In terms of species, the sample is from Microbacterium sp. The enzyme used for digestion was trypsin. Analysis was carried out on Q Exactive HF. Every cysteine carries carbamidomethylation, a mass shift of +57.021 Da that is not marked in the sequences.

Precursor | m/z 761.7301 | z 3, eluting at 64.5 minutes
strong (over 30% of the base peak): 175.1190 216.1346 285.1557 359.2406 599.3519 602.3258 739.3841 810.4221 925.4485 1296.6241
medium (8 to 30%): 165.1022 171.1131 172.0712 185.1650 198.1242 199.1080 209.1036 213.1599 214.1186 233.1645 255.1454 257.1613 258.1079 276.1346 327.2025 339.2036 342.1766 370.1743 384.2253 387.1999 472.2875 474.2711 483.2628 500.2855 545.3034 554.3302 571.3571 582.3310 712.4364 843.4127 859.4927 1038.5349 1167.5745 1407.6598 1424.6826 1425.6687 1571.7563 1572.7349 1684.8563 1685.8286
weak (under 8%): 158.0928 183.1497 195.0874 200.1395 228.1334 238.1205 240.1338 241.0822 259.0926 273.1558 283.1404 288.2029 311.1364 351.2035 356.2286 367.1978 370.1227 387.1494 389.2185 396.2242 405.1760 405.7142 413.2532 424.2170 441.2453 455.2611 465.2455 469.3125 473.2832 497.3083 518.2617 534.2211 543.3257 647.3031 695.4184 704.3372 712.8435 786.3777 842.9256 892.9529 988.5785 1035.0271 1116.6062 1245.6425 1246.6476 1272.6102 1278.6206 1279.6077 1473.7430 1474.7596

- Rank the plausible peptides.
  SKGNLVLFQEELDAHGADALR
Certainty: 0.99

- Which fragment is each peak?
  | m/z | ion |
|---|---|
| 175.1190 | y1 |
| 288.2029 | y2 |
| 359.2406 | y3 |
| 474.2711 | y4 |
| 545.3034 | y5 |
| 602.3258 | y6 |
| 739.3841 | y7 |
| 810.4221 | y8 |
| 405.7142 | y8 2+ |
| 925.4485 | y9 |
| 1038.5349 | y10 |
| 1167.5745 | y11 |
| 1296.6241 | y12 |
| 1424.6826 | y13 |
| 712.8435 | y13 2+ |
| 1571.7563 | y14 |
| 786.3777 | y14 2+ |
| 842.9256 | y15 2+ |
| 216.1346 | b2 |
| 273.1558 | b3 |
| 387.1999 | b4 |
| 500.2855 | b5 |
| 599.3519 | b6 |
| 712.4364 | b7 |
| 1116.6062 | b10 |
| 1245.6425 | b11 |
| 1473.7430 | b13 |
| 158.0928 | y1-NH3 |
| 1278.6206 | y12-H2O |
| 1279.6077 | y12-NH3 |
| 1407.6598 | y13-NH3 |
| 704.3372 | y13-NH3 2+ |
| 198.1242 | b2-H2O |
| 199.1080 | b2-NH3 |
| 255.1454 | b3-H2O |
| 370.1743 | b4-NH3 |
| 483.2628 | b5-NH3 |
| 582.3310 | b6-NH3 |
| 695.4184 | b7-NH3 |
| 472.2875 | a5 |
| 571.3571 | a6 |
| 172.0712 | int. GN |
| 185.1650 | int. LV-CO |
| 195.0874 | int. HG |
| 200.1395 | int. NL-CO |
| 209.1036 | int. AH |
| 213.1599 | int. LV |
| 228.1334 | int. NL |
| 241.0822 | int. EE-H2O |
| 258.1079 | int. QE |
| 259.0926 | int. EE |
| 276.1346 | int. FQ |
| 285.1557 | int. GNL |
| 327.2025 | int. NLV |
| 384.2253 | int. GNLV |
| 387.1494 | int. QEE |
| 389.2185 | int. LFQ |
| 405.1760 | int. FQE |
| 413.2532 | int. KGNL |
| 518.2617 | int. LFQE |
| 534.2211 | int. FQEE |